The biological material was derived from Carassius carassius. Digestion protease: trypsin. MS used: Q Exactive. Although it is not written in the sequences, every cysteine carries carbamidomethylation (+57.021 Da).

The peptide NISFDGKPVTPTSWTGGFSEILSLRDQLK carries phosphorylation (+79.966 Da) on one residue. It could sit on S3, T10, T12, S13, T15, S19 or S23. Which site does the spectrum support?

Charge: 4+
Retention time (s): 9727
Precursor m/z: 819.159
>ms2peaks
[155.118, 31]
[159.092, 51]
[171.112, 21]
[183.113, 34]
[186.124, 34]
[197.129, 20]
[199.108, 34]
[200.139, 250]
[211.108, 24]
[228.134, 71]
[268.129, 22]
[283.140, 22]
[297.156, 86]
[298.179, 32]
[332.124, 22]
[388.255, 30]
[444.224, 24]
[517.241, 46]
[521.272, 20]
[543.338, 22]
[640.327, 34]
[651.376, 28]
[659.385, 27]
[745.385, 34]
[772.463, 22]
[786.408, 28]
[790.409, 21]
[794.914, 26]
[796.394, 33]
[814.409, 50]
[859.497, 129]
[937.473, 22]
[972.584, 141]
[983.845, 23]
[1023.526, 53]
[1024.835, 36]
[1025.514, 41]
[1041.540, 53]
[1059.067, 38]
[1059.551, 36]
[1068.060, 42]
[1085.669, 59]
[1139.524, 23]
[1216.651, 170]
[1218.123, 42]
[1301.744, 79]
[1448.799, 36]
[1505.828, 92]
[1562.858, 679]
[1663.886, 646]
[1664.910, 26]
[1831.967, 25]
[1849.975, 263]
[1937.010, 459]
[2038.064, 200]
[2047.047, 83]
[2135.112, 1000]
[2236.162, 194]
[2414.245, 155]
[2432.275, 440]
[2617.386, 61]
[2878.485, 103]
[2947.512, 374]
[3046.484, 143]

The site that agrees with y22^2 at 1216.651, y20 at 2236.162 and y22 at 2432.275 is S3 and not T10. There is a fit between y18 at 2038.064, y19 at 2135.112 and y22 at 2432.275 and S3, and none between y18 at 2038.064, y19 at 2135.112 and y22 at 2432.275 and T12. The signal assigned to y17 at 1937.010, y19 at 2135.112 and y22 at 2432.275 is compatible with S3 and not with S13. The modification is located at S3, i.e. NIS[Phospho]FDGKPVTPTSWTGGFSEILSLRDQLK.

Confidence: 98%
Ion assignments:
159.092  Imm-W
171.112  internal TP-28
186.124  internal GK
197.129  internal PV
199.108  internal TP
200.139  a2
211.108  b2-17
228.134  b2
297.156  b3-98
388.255  y3
444.224  b4-98
521.272  b10-98^2
543.338  y9^2
651.376  y11^2
659.385  y5
772.463  y6
859.497  y7
972.584  y8
1041.540  b10-98
1059.067  y19-18^2
1059.551  y19-17^2
1068.060  y19^2
1085.669  y9
1139.524  b10
1216.651  y22^2
1301.744  y11
1448.799  y12
1505.828  y13
1562.858  y14
1663.886  y15
1831.967  y16-18
1849.975  y16
1937.010  y17
2038.064  y18
2135.112  y19
2236.162  y20
2414.245  y22-18
2432.275  y22
2617.386  y24
3046.484  y27